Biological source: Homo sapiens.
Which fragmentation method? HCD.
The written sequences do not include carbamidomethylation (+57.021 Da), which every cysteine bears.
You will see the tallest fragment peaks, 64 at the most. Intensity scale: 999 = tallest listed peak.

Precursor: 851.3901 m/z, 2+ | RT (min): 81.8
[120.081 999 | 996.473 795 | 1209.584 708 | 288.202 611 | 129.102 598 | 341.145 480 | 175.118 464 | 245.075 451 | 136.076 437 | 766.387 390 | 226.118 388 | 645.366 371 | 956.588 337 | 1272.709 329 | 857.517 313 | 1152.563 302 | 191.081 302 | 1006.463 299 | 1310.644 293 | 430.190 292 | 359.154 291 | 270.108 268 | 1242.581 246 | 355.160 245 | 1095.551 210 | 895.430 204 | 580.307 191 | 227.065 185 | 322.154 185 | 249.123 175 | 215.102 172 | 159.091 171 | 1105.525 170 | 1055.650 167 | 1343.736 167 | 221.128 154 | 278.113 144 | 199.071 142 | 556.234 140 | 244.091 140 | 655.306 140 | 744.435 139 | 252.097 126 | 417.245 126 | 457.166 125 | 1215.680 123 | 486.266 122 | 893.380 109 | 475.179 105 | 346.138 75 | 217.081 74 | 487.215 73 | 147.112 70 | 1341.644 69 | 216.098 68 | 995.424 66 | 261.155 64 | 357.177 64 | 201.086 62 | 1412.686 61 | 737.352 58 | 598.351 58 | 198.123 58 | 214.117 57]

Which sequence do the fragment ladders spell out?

The precursor is at m/z 851.3901, its charge is 2+, and its neutral mass is 1700.766 Da.

y ions read from the C-terminal end; the starting point is water plus a proton (19.018):
y1 175.118: +156.100 = R
y2 288.202: +113.084 = L/I
y3 417.245: +129.043 = E
y4 580.307: +163.062 = Y
y5 766.387: +186.080 = W
y6 895.430: +129.043 = E
y7 996.473: +101.043 = T
y8 1095.551: +99.078 = V
y9 1152.563: +57.012 = G
y10 1209.584: +57.021 = G
y11 1310.644: +101.060 = T
Remainder from the last y ion to MH+: 391.13 = residues left unassigned

Combined: {391.13}TGGVTEWYELR. These steps give only the mass of each gap. L stands for leucine or isoleucine, which have the same mass.

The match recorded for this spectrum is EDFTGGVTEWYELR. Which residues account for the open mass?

The gap of 391.13 is EDF, calculated 391.138.
Calculated mass 1700.768 Da; observed 1700.766 Da.

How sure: almost certain
Fragment matches:
y1 175.12
y2 288.20
y3 417.25
y4 580.31
y5 766.39
y6 895.43
y7 996.47
y8 1095.55
y9 1152.56
y10 1209.58
y11 1310.64
b2 245.08
b2-18 227.07
b4-18 475.18
a2 217.08
internal GGV 214.12
internal TGG 216.10
internal FT-28 221.13
internal FT 249.12
imm F 120.08
imm Y 136.08
imm W 159.09